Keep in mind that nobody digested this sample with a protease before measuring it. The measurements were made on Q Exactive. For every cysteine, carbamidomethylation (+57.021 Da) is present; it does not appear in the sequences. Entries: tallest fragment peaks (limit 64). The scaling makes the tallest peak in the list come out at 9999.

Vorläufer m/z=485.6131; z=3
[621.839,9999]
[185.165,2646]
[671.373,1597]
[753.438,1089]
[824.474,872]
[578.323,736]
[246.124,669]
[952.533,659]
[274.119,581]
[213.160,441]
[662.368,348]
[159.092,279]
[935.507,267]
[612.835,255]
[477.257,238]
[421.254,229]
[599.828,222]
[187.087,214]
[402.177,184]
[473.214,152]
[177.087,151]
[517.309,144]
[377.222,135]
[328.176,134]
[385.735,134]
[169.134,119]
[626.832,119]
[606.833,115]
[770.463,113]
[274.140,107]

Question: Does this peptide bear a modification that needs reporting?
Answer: No, nothing to report.

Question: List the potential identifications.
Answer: LVSWQAPRARITG
Probability correct: 0.99

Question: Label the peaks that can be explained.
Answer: [(621.84, "y11++"), (185.17, "a2"), (671.37, "y12++"), (753.44, "y7-NH3"), (824.47, "y8-NH3"), (578.32, "y10++"), (246.12, "internal-SW-CO"), (952.53, "y9-NH3"), (274.12, "internal-SW"), (213.16, "b2"), (662.37, "y12-H2O++"), (159.09, "imm W"), (612.84, "y11-H2O++"), (421.25, "y8++"), (402.18, "internal-SWQ"), (473.21, "internal-SWQA"), (177.09, "y2"), (517.31, "y5"), (377.22, "y7-NH3++"), (385.74, "y7++"), (770.46, "y7")]

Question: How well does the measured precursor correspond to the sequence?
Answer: Computed m/z 485.6124, giving +1.4 ppm error.

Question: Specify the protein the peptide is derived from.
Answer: Fibronectin (Fn1, P11276, Mus musculus), residues 2010 to 2022.

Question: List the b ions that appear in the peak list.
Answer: b2.